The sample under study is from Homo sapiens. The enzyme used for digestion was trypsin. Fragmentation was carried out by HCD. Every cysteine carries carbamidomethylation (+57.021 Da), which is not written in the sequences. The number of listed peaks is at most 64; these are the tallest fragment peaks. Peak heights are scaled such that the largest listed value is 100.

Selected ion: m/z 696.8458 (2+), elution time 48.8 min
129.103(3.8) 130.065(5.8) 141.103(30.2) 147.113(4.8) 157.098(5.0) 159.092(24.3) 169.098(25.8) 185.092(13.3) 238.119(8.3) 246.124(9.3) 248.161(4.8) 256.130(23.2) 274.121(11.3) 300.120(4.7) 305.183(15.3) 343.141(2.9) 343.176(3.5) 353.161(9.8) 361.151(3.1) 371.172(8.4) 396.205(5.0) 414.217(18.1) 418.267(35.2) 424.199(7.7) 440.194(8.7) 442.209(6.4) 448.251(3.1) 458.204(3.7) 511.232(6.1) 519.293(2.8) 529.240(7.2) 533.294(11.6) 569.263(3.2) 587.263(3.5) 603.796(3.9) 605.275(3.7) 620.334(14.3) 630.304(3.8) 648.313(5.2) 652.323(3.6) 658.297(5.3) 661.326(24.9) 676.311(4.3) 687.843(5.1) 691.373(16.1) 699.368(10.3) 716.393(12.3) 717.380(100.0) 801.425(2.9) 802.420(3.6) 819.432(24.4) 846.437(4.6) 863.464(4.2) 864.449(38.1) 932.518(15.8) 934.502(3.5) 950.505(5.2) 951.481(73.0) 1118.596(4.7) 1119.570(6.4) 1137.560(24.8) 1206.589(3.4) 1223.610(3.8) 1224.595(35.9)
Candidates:
1) APSWSFPSN[+0.9840]LGTK (near certain, 99%)
PTMs: deamidation on N9
Calculated mass: 1391.6721 Da
Cleavages seen: 11 of 12
Source protein: Diphthine methyltransferase (DPH7, Q9BTV6)
Protein positions: 351-363
Species: Homo sapiens
Observed mass: 1391.677 Da
Identified fragments: 129.103 -> y1-H2O; 141.103 -> a2; 147.113 -> y1; 157.098 -> internal PS-CO; 159.092 -> imm. W; 169.098 -> b2; 185.092 -> internal PS; 238.119 -> b3-H2O; 246.124 -> internal SW-CO; 248.161 -> y2; 256.130 -> b3; 274.121 -> internal SW; 300.120 -> internal PSN[+0.9840]; 305.183 -> y3; 343.141 -> internal SWS-H2O; 353.161 -> internal PSW-H2O; 361.151 -> internal SWS; 371.172 -> internal PSW; 414.217 -> a4; 418.267 -> y4; 424.199 -> b4-H2O; 442.209 -> b4; 458.204 -> internal PSWS; 511.232 -> b5-H2O; 529.240 -> b5; 533.294 -> y5; 603.796 -> y11-H2O²⁺; 605.275 -> internal PSWSF; 648.313 -> a6; 652.323 -> y12-H2O²⁺; 658.297 -> b6-H2O; 661.326 -> y12²⁺; 676.311 -> b6; 687.843 -> parent-H2O²⁺; 699.368 -> y7-H2O; 717.380 -> y7; 846.437 -> y8-H2O; 864.449 -> y8; 951.481 -> y9; 1137.560 -> y10; 1206.589 -> y11-H2O; 1224.595 -> y11